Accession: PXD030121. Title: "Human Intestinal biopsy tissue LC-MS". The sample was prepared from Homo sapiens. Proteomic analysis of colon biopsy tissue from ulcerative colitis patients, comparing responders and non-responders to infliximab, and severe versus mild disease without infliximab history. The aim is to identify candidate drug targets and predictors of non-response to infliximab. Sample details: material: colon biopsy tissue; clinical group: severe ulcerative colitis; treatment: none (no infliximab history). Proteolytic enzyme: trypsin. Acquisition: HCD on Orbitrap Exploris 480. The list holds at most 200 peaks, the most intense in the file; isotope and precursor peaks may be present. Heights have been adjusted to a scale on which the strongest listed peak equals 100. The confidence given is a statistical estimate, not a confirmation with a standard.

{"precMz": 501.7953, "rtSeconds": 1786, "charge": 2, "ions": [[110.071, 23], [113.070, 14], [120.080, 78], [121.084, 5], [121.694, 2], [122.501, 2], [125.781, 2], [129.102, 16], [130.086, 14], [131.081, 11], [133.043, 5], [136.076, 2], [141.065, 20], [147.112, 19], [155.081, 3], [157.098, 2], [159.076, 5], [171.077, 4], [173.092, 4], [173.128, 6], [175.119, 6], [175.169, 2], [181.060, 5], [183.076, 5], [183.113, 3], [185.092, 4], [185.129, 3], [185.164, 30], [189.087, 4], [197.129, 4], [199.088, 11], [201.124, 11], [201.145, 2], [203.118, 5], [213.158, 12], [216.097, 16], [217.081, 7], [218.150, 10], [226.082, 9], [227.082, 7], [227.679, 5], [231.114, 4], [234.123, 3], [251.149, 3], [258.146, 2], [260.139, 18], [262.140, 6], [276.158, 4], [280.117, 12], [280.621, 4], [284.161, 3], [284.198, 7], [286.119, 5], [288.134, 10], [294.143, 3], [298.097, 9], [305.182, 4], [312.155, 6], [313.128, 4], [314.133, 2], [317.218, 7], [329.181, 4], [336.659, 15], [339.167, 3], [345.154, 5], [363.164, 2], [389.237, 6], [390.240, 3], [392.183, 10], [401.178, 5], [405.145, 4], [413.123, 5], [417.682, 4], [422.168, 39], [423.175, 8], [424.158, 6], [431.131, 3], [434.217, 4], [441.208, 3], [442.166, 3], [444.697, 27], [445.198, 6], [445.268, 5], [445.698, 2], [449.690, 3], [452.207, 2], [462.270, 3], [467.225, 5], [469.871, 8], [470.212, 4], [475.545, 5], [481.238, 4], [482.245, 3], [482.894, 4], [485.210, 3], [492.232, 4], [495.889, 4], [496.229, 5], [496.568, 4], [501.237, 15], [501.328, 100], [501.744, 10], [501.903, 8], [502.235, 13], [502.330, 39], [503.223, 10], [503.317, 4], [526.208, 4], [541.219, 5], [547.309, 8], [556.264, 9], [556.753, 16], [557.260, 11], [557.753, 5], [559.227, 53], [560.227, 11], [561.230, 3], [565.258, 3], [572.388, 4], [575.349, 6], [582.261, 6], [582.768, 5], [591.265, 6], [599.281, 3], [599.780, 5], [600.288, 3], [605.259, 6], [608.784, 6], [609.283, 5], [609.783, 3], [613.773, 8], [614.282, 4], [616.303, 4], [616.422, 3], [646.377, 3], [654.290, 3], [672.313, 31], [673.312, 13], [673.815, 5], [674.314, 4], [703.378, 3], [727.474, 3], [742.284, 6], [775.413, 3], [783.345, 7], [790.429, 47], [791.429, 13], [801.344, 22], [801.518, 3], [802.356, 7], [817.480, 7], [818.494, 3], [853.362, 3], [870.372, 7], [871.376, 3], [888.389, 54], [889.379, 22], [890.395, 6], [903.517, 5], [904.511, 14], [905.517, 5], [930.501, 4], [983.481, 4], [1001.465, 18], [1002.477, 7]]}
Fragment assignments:
ion	m/z
y1-H2O	129.10
y1-NH3	130.09
y1	147.11
a2	185.16
b2	213.16
y3	305.18
y4	434.22
y5	547.31
y6	646.38
y8	790.43
y8 iso1	791.43
y9	903.52
ID: VLSGVLEASK
Probability correct: 0.90
Mods: none; Molecular formula: C44H79N11O15; Precursor error: +0.3 ppm; Explained intensity: 12%; Cleavages seen: 7 of 9; From protein: Coiled-coil domain-containing protein 88B (CCDC88B, A6NC98); Protein positions: 358-367; Organism: Homo sapiens; Neutral mass: 1001.576 Da; Residues whose order the peaks leave open: S3-G4, A8-S9